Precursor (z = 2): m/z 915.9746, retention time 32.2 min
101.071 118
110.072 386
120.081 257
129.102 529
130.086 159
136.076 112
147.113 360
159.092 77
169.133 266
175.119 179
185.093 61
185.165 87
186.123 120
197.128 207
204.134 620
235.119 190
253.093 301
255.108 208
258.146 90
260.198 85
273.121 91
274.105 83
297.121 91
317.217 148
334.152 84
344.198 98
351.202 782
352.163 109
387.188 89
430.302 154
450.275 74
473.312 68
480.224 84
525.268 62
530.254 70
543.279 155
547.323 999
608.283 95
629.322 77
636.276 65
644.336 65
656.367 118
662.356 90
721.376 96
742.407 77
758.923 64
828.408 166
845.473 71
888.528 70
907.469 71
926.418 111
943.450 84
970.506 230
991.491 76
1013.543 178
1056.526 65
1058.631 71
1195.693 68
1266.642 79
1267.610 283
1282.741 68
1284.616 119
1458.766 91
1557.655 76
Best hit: QADPHSHAVILDPVFGK
Reliability: 0.99
Modified residues: none; Backbone bonds with an ion: 12 of 16; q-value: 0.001
Assignments: a1 at 101.07 | imm H at 110.07 | imm F at 120.08 | y1-H2O at 129.10 | y1-NH3 at 130.09 | y1 at 147.11 | internal PV-CO at 169.13 | y2-H2O at 186.12 | internal PV at 197.13 | y2 at 204.13 | internal PH at 235.12 | b3-H2O at 297.12 | internal PVF at 344.20 | y3 at 351.20 | y4 at 450.28 | internal PHSHA at 530.25 | y5 at 547.32 | a6 at 608.28 | internal PHSHAV at 629.32 | b6 at 636.28 | y6-H2O at 644.34 | y6 at 662.36 | y14 2+ at 758.92 | y8 at 888.53 | parent-NH3 2+ at 907.47 | b9-NH3 at 926.42 | b9 at 943.45 | b10 at 1056.53 | y10 at 1058.63 | y11 at 1195.69 | b12-H2O at 1266.64 | b12-NH3 at 1267.61 | y12 at 1282.74 | b12 at 1284.62

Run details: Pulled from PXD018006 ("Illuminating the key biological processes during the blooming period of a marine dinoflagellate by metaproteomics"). The sample was obtained from Prorocentrum donghaiense. The sample: material: cells (field phytoplankton); setting: coastal sea, dinoflagellate bloom area; extract: tryptic peptides, high-pH reversed-phase fraction. Proteolysis was carried out with trypsin. These are HCD spectra acquired on Q Exactive HF.